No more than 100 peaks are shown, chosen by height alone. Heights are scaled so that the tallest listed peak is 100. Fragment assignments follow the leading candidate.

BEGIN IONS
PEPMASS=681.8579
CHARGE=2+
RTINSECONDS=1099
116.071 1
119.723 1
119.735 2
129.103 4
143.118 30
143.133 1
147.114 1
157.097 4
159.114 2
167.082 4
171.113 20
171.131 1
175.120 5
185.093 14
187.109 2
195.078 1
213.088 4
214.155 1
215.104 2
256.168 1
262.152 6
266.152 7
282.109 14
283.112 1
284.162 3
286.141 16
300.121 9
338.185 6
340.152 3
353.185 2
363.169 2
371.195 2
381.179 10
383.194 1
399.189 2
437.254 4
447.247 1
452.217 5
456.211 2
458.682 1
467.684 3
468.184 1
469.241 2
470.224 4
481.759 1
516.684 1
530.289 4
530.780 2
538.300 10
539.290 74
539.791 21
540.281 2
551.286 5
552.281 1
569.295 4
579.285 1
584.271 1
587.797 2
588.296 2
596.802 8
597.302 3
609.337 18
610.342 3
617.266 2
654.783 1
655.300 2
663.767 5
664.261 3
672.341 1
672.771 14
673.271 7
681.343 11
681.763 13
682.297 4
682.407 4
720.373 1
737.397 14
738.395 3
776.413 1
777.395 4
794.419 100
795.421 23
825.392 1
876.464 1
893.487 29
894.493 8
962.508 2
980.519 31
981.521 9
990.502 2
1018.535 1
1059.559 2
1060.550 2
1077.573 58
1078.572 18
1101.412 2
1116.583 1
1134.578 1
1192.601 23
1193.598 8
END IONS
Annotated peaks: 175.120 y1 +R | 338.185 y2 +Y | 437.254 y3 +V | 538.300 y4 +T | 609.337 y5 +A | 737.397 y6 +Q | 794.419 y7 +G | 893.487 y8 +V | 447.247 y8^2 | 980.519 y9 +S | 1077.573 y10 +P | 539.290 y10^2 | 1192.601 y11 +D | 596.802 y11^2 | 171.113 b2 +AV | 286.141 b3 +D | 383.194 b4 +P | 470.224 b5 +S | 569.295 b6 +V | 720.373 y6-NH3 | 776.413 y7-H2O | 777.395 y7-NH3 | 876.464 y8-NH3 | 962.508 y9-H2O | 481.759 y9-H2O^2 | 1059.559 y10-H2O | 530.289 y10-H2O^2 | 530.780 y10-NH3^2 | 587.797 y11-H2O^2 | 452.217 b5-H2O | 551.286 b6-H2O | 143.118 a2 | 129.103 VG-CO internal | 157.097 VG internal | 159.114 SV-CO internal | 167.082 PS-H2O internal | 185.093 PS internal | 187.109 SV internal | 213.088 DP internal | 215.104 VD internal | 266.152 PSV-H2O internal | 282.109 DPS-H2O internal | 284.162 PSV internal | 300.121 DPS internal | 399.189 VDPS internal | 469.241 PSVGQ internal | 540.281 PSVGQA internal | 283.112 DPS-H2O internal M+1 | 539.791 y10^2 M+1 | 588.296 y11-H2O^2 M+1 | 597.302 y11^2 M+1 | 610.342 y5 M+1 | 738.395 y6 M+1 | 795.421 y7 M+1 | 894.493 y8 M+1 | 981.521 y9 M+1 | 1078.572 y10 M+1 | 1193.598 y11 M+1
Shortlist:
1) AVDPSVGQATVYR - almost certain
PTMs: none
Formula: C59H95N17O20
Calculated mass: 1361.6939 Da
Mass error: +5.4 ppm
Explained intensity: 84%
Bonds covered: 11 of 12
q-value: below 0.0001
Precursor neutral mass: 1361.701 Da
Residues whose order the peaks leave open: A1-V2

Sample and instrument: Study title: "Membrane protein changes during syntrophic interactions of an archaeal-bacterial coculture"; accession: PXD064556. The study covers Nitratidesulfovibrio vulgaris str. Hildenborough and Methanococcus maripaludis S2. The sample: material: whole cells; medium: CCMA medium, anaerobic, 37 °C; time: stationary phase. Proteins were cut into peptides with trypsin. Precursors were fragmented using HCD; instrument: Orbitrap Exploris 480.